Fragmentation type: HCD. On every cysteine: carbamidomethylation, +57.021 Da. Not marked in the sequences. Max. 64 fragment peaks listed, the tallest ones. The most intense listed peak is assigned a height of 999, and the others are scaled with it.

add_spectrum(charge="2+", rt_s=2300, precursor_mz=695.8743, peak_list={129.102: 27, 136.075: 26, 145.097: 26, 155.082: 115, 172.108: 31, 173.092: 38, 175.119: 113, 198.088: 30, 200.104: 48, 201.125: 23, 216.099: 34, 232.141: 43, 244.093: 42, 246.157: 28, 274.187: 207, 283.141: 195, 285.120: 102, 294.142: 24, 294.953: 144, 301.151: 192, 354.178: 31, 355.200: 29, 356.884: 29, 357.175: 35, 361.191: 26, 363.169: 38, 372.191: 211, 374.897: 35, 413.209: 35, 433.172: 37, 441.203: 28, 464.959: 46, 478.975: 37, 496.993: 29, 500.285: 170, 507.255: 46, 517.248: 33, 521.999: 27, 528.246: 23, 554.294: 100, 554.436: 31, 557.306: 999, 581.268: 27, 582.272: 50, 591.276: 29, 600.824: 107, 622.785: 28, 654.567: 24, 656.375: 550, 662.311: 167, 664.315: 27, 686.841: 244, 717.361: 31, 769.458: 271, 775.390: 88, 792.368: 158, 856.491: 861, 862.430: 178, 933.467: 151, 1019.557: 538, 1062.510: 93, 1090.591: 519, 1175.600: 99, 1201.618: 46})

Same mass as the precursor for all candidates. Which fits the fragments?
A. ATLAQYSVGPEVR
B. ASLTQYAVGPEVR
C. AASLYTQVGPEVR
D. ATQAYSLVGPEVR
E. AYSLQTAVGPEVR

D fits best.

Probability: 0.99
Peak labels:
- 136.075: imm Y
- 145.097: a2
- 155.082: b2-18
- 172.108: internal QA-28
- 173.092: b2
- 175.119: y1
- 200.104: internal QA
- 201.125: internal SL
- 274.187: y2
- 283.141: b3-18
- 301.151: b3
- 354.178: b4-18
- 363.169: internal QAY
- 372.191: b4
- 500.285: y4
- 557.306: y5
- 600.824: y11-18^2+
- 656.375: y6
- 717.361: b7-18
- 769.458: y7
- 856.491: y8
- 1019.557: y9
- 1090.591: y10
- 1201.618: y11-17